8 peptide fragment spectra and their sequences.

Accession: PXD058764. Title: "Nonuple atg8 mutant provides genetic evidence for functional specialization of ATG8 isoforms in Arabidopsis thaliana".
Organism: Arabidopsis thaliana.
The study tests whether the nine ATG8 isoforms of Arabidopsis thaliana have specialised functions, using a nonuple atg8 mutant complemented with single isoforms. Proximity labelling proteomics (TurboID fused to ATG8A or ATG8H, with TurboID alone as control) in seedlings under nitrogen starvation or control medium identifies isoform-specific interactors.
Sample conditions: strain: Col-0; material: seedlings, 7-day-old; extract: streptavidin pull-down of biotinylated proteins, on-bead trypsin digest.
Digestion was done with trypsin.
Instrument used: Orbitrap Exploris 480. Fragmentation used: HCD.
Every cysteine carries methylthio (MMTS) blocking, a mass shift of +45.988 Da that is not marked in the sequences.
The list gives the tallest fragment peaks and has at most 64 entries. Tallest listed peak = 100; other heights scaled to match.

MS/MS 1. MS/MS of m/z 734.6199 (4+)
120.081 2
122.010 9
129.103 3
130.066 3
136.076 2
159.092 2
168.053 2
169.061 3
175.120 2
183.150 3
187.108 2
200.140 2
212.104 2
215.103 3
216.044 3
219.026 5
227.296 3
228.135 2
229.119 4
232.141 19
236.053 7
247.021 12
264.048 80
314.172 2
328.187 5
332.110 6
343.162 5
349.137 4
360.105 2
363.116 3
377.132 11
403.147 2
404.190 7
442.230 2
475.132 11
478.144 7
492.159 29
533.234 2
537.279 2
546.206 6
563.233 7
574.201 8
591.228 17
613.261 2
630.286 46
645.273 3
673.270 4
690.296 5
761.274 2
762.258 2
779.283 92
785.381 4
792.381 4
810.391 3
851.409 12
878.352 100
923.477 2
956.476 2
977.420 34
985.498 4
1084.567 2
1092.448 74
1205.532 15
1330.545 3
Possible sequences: {"AHGGTIWSITPIPNDSGFVTVSADHEVK": 0.90}
Modifications: none; Precursor mass error: -0.2 ppm; Measured neutral mass: 2934.450 Da
Marked peaks: 120.081 is imm F, 129.103 is y1-H2O, 159.092 is imm W, 537.279 is b6, 785.381 is y7, 792.381 is b8-H2O, 810.391 is b8, 851.409 is y16^2+, 923.477 is b9, 956.476 is y18^2+, 985.498 is y9, 1084.567 is y10

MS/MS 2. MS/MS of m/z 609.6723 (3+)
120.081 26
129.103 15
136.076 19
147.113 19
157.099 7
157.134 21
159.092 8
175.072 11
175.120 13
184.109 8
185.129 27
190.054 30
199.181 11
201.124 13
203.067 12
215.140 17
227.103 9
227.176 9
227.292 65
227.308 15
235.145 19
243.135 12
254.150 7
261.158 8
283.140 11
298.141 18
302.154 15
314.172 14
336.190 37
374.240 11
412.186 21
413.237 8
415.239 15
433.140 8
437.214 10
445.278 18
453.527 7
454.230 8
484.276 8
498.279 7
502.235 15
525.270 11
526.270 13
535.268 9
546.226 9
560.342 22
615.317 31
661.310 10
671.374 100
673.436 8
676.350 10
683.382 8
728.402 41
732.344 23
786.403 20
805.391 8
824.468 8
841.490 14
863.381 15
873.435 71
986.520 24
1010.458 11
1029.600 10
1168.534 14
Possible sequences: {"IAELGMLLLSDPEANIK": 0.90}
Modifications: none; Precursor mass error: +5.0 ppm; Measured neutral mass: 1825.995 Da
Marked peaks: 129.103 is y1-H2O, 147.113 is y1, 157.134 is a2, 175.072 is int. SD-CO, 185.129 is b2, 199.181 is int. LL-CO, 201.124 is int. LS, 203.067 is int. SD, 215.140 is int. EL-CO, 227.103 is int. PE, 227.176 is int. LL, 243.135 is int. EL, 298.141 is int. PEA, 302.154 is int. LGM, 314.172 is b3, 336.190 is y6^2+, 374.240 is y3, 412.186 is int. PEAN, 415.239 is int. LGML, 445.278 is y4, 484.276 is b5, 525.270 is int. PEANI, 615.317 is b6, 671.374 is y6, 728.402 is b7, 786.403 is y7, 841.490 is b8, 873.435 is y8, 986.520 is y9

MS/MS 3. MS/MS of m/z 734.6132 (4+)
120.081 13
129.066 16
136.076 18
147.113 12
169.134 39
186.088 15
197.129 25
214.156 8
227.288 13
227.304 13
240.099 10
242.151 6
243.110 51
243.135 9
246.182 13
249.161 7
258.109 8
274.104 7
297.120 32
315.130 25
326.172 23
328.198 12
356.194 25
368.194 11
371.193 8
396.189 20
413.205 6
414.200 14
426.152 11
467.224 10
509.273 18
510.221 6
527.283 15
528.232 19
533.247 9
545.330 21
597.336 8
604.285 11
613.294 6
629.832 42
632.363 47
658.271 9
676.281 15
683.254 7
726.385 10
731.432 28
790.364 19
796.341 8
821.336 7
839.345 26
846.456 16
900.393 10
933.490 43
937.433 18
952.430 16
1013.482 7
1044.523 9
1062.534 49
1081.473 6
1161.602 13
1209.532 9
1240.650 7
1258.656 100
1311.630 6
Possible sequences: {"EGQVLCYIEQLGGQIPVESDVSGEIVK": 0.99}
Modifications: only the fixed ones; Precursor mass error: -4.0 ppm; Measured neutral mass: 2934.424 Da
Marked peaks: 136.076 is imm Y, 147.113 is y1, 169.134 is int. PV-CO, 186.088 is int. GQ, 197.129 is int. PV, 214.156 is int. QL-CO, 240.099 is int. EQ-H2O, 242.151 is int. QL, 243.110 is int. GGQ, 243.135 is int. IE, 246.182 is y2, 258.109 is int. EQ, 274.104 is int. SGE, 297.120 is b3-H2O, 315.130 is b3, 326.172 is int. PVE, 356.194 is int. QLGG, 371.193 is int. IEQ, 396.189 is b4-H2O, 413.205 is int. PVES, 414.200 is b4, 426.152 is int. LCY, 509.273 is b5-H2O, 527.283 is b5, 528.232 is int. PVESD, 545.330 is y5, 629.832 is y12^2+, 632.363 is y6, 658.271 is b6-H2O, 676.281 is b6, 731.432 is y7, 821.336 is b7-H2O, 839.345 is b7, 846.456 is y8, 933.490 is y9, 952.430 is b8, 1044.523 is y10-H2O, 1062.534 is y10, 1081.473 is b9, 1161.602 is y11, 1209.532 is b10, 1240.650 is y12-H2O, 1258.656 is y12

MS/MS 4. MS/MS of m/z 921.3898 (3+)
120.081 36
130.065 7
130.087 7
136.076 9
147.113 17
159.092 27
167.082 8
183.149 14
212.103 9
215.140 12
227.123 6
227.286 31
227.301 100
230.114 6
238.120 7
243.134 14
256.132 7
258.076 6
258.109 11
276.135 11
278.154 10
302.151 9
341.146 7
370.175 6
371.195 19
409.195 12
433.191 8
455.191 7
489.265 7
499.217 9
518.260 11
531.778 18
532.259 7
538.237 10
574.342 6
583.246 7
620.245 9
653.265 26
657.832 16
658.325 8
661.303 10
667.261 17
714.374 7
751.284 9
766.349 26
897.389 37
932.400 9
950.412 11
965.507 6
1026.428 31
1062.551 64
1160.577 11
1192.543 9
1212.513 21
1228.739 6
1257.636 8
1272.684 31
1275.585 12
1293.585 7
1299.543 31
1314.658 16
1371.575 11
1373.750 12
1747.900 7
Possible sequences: {"IEQFCITGPNENASWEMLDEMMK": 0.99}
Modifications: only the fixed ones; Precursor mass error: -3.3 ppm; Measured neutral mass: 2761.148 Da
Marked peaks: 120.081 is imm F, 130.087 is y1-NH3, 147.113 is y1, 159.092 is imm W, 215.140 is a2, 238.120 is int. TGP-H2O, 243.134 is b2, 256.132 is int. TGP, 278.154 is y2, 341.146 is int. PNE, 370.175 is int. TGPN, 371.195 is b3, 409.195 is y3, 455.191 is int. PNEN, 518.260 is b4, 538.237 is y4, 653.265 is y5, 667.261 is b5, 766.349 is y6, 897.389 is y7, 932.400 is y16-H2O^2+, 1026.428 is y8, 1212.513 is y9, 1299.543 is y10

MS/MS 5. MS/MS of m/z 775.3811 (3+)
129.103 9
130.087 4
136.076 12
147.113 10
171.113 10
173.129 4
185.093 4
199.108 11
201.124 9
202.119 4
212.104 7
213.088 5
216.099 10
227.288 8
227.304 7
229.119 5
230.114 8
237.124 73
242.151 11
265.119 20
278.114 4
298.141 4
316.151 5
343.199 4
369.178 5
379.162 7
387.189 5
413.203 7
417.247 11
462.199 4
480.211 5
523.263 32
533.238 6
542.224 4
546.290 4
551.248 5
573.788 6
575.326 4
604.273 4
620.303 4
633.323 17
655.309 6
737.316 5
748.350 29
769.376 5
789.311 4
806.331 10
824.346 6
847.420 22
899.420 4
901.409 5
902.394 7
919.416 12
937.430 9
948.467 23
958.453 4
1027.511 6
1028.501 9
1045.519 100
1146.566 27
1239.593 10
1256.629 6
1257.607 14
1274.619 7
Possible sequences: {"TYNTAADSLLQTPTVDSENGVK": 0.99}
Modifications: none; Precursor mass error: +1.5 ppm; Measured neutral mass: 2323.121 Da
Marked peaks: 129.103 is y1-H2O, 130.087 is y1-NH3, 136.076 is imm Y, 147.113 is y1, 171.113 is int. TP-CO, 173.129 is int. SL-CO, 199.108 is int. TP, 201.124 is int. SL, 202.119 is int. QT-CO, 212.104 is int. QT-H2O, 216.099 is int. NT, 230.114 is int. QT, 237.124 is a2, 242.151 is int. LQ, 265.119 is b2, 278.114 is int. YN, 298.141 is int. DSL-H2O, 316.151 is int. DSL, 343.199 is int. LQT, 379.162 is b3, 387.189 is int. ADSL, 413.203 is int. PTVD, 417.247 is y4, 462.199 is b4-H2O, 480.211 is b4, 523.263 is y10^2+, 533.238 is b5-H2O, 546.290 is y5, 551.248 is b5, 573.788 is y11^2+, 604.273 is b6-H2O, 633.323 is y6, 737.316 is b7, 748.350 is y7, 769.376 is parent-H2O^3+, 806.331 is b8-H2O, 824.346 is b8, 847.420 is y8, 919.416 is b9-H2O, 937.430 is b9, 948.467 is y9, 1027.511 is y10-H2O, 1028.501 is y10-NH3, 1045.519 is y10, 1146.566 is y11, 1257.607 is y12-NH3, 1274.619 is y12

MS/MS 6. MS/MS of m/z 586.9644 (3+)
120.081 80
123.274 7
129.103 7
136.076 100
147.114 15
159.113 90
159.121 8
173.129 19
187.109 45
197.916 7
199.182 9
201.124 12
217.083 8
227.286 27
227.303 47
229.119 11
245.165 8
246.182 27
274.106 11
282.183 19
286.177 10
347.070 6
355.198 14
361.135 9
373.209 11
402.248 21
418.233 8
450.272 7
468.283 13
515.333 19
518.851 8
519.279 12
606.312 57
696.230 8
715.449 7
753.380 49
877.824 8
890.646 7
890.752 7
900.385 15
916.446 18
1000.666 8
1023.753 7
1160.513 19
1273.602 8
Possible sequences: {"SVVSIIDEYFSTGDVK": 0.99}
Modifications: none; Precursor mass error: -0.6 ppm; Measured neutral mass: 1757.871 Da
Marked peaks: 120.081 is imm F, 129.103 is y1-H2O, 136.076 is imm Y, 147.114 is y1, 159.113 is a2, 173.129 is int. SI-CO, 187.109 is b2, 201.124 is int. SI, 229.119 is int. ID, 246.182 is y2, 274.106 is int. TGD, 286.177 is b3, 355.198 is b4-H2O, 361.135 is int. STGD, 373.209 is b4, 418.233 is y4, 468.283 is b5-H2O, 519.279 is y5, 606.312 is y6, 753.380 is y7, 916.446 is y8, 1160.513 is y10, 1273.602 is y11

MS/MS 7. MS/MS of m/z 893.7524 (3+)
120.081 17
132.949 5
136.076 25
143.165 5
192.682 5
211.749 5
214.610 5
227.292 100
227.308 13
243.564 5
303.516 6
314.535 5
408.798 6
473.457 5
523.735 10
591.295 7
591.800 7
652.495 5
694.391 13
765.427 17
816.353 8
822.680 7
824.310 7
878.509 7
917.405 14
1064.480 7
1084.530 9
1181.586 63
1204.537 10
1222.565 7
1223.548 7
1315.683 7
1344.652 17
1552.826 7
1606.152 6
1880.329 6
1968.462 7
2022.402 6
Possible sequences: {"YHEETGVTFASLYPGCIATTGLFR": 0.90}
Modifications: only the fixed ones; Precursor mass error: -5.8 ppm; Measured neutral mass: 2678.235 Da
Marked peaks: 120.081 is imm F, 136.076 is imm Y, 523.735 is b9-H2O^2+, 591.295 is y11^2+, 591.800 is y11^2+ iso1, 694.391 is y6, 765.427 is y7, 816.353 is b7, 878.509 is y8, 917.405 is b8, 1064.480 is b9, 1084.530 is y10, 1181.586 is y11, 1204.537 is b11-H2O, 1344.652 is y12

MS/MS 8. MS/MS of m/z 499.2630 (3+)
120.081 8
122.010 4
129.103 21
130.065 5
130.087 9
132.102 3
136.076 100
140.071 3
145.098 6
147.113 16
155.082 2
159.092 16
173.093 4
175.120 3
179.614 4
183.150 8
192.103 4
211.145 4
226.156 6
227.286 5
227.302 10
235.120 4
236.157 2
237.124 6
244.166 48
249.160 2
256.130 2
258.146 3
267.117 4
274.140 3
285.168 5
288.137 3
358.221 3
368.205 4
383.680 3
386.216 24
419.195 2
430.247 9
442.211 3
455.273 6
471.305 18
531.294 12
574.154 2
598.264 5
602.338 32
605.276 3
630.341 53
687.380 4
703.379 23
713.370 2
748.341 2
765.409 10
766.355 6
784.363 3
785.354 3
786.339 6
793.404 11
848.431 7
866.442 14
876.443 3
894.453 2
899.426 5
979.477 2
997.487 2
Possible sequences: {"RQTLMYTATWPK": 0.99}
Modifications: none; Precursor mass error: +1.2 ppm; Measured neutral mass: 1494.767 Da
Marked peaks: 129.103 is y1-H2O, 130.087 is y1-NH3, 136.076 is imm Y, 145.098 is int. TA-CO, 147.113 is y1, 155.082 is int. TA-H2O, 159.092 is imm W, 173.093 is int. TA, 226.156 is y2-H2O, 244.166 is y2, 256.130 is int. TAT-H2O, 274.140 is int. TAT, 285.168 is b2, 288.137 is int. TW, 358.221 is a3, 368.205 is b3-H2O, 386.216 is b3, 430.247 is y3, 531.294 is y4, 602.338 is y5, 630.341 is b5, 703.379 is y6, 765.409 is a6, 793.404 is b6, 848.431 is y7-H2O, 866.442 is y7, 876.443 is b7-H2O, 894.453 is b7, 979.477 is y8-H2O, 997.487 is y8